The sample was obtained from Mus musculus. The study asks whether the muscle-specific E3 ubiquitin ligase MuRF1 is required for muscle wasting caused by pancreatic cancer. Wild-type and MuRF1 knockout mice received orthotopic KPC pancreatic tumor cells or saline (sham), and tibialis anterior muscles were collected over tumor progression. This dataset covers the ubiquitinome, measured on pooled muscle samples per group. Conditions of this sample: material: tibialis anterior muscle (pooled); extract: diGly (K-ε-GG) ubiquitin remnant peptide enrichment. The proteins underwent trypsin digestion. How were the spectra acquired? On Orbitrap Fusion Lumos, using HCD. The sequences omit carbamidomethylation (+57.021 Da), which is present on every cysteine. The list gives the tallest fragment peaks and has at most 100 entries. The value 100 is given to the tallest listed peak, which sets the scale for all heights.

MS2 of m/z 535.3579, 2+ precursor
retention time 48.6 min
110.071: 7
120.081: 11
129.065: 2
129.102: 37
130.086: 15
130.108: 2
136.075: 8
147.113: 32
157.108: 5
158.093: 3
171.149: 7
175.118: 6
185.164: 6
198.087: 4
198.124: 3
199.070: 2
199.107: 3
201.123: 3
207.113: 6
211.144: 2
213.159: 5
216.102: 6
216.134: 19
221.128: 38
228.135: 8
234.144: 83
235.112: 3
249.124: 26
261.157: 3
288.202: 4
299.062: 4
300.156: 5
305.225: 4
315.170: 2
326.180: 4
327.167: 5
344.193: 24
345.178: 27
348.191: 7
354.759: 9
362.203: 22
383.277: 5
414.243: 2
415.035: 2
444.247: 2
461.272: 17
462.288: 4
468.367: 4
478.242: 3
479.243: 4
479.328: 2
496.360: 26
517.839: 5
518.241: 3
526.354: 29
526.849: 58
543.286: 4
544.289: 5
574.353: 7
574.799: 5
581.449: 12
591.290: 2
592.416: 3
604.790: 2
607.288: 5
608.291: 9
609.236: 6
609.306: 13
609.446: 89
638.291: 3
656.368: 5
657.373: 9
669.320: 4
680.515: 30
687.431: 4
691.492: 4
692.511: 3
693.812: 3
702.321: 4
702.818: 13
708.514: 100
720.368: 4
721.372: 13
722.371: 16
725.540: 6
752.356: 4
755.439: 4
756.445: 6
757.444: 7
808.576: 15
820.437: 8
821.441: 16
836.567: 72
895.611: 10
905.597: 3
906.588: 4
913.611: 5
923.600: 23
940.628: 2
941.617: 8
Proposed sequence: RLLLLVQSK [99%]
Formula: C49H92N14O12
Calculated mass: 1068.7019 Da
Precursor mass error: -0.6 ppm
Explained intensity: 67%
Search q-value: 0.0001
From protein: Nucleolar protein 3 (Nol3, Q9D1X0)
Neutral mass: 1068.701 Da
Peak labels:
147.113 y_1
234.144 y_2
362.203 y_3
461.272 y_4
574.353 y_5
687.431 y_6
913.611 y_8
383.277 b_3
496.360 b_4
609.446 b_5
305.225 b_5²⁺
708.514 b_6
354.759 b_6²⁺
836.567 b_7
923.600 b_8
129.102 y_1-H2O
130.086 y_1-NH3
216.134 y_2-H2O
344.193 y_3-H2O
345.178 y_3-NH3
444.247 y_4-NH3
479.328 b_4-NH3
592.416 b_5-NH3
691.492 b_6-NH3
905.597 b_8-H2O
468.367 a_4
581.449 a_5
680.515 a_6
808.576 a_7
895.611 a_8
526.354 prec-H2O²⁺
526.849 prec-NH3²⁺
185.164 internal-LV-CO
213.159 internal-LV
228.135 internal-VQ
Probable co-eluting peptide: TFVLEVM[+15.9949]GR, 2+, precursor 534.28. Ions: y_1 175.118, b_2 249.124, b_3 348.191, y_4 478.242, y_5 607.288, y_6 720.368